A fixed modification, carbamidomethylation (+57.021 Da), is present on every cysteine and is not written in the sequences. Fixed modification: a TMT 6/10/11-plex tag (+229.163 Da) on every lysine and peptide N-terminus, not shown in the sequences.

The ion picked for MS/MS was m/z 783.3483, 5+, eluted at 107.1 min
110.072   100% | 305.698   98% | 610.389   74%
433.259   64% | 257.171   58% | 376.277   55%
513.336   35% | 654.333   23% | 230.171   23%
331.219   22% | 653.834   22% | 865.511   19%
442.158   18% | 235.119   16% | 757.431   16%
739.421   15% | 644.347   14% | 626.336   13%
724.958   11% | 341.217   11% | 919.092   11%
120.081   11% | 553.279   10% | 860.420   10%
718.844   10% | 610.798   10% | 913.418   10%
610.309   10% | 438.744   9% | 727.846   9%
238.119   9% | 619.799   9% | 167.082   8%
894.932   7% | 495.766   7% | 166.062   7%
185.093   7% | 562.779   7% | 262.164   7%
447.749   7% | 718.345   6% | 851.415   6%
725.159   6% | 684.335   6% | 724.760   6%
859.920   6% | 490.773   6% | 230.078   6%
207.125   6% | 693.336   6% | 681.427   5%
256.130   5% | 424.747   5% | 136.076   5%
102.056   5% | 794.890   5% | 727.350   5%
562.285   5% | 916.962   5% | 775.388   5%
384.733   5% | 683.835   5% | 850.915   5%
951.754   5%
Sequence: no reliable match
Observed mass: 3911.705 Da

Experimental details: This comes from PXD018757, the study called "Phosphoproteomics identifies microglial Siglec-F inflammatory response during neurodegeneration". The sample analysed here came from Mus musculus. Sample conditions: method: TMT labelled, phosphopeptide enrichment, LC-MS/MS. Proteins were digested with trypsin. Fragmentation mode: HCD.